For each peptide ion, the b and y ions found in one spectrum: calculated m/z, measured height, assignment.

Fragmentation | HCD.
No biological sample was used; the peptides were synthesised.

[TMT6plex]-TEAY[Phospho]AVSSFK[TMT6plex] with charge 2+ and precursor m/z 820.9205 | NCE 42
- 331.218: 61 <b1+>
- 376.276: 82 <y1+>
- 460.260: 100 <b2+>
- 523.344: 40 <y2+>
- 531.298: 67 <b3+>
- 610.376: 33 <y3+>
- 697.408: 55 <y4+>
- 774.327: 42 <b4+>
- 796.477: 18 <y5+>
- 845.364: 34 <b5+>
- 867.514: 14 <y6+>
- 944.433: 13 <b6+>
- 1110.543: 2 <y7+>
- 1181.581: 4 <y8+>

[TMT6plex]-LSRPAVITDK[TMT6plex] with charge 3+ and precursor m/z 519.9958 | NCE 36
- 293.697: 25 <b3++>
- 343.254: 10 <b1+>
- 376.276: 60 <y1+>
- 377.742: 10 <b5++>
- 427.276: 10 <b6++>
- 483.819: 10 <b7++>
- 491.303: 25 <y2+>
- 534.342: 5 <b8++>
- 586.387: 5 <b3+>
- 591.856: 75 <b9++>
- 592.350: 100 <y3+>
- 608.367: 10 <y9++>
- 705.434: 40 <y4+>
- 804.503: 10 <y5+>
- 972.593: 20 <y7+>

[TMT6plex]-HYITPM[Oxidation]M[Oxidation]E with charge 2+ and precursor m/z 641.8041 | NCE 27
- 295.096: 22 <y2+>
- 367.229: 6 <b1+>
- 442.131: 6 <y3+>
- 494.760: 27 <b6++>
- 530.292: 7 <b2+>
- 539.184: 87 <y4+>
- 568.278: 19 <b7++>
- 640.232: 20 <y5+>
- 643.377: 36 <b3+>
- 744.424: 100 <b4+>
- 988.512: 14 <b6+>

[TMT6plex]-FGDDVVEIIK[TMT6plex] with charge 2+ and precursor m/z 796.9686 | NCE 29
- 376.276: 88 <y1+>
- 377.239: 26 <b1+>
- 434.260: 7 <b2+>
- 489.360: 43 <y2+>
- 549.287: 99 <b3+>
- 602.444: 33 <y3+>
- 664.314: 100 <b4+>
- 731.486: 32 <y4+>
- 763.382: 38 <b5+>
- 830.555: 37 <y5+>
- 862.451: 32 <b6+>
- 929.623: 82 <y6+>
- 991.493: 50 <b7+>
- 1044.650: 81 <y7+>
- 1104.578: 42 <b8+>
- 1159.677: 7 <y8+>
- 1216.699: 25 <y9+>
- 1217.661: 46 <b9+>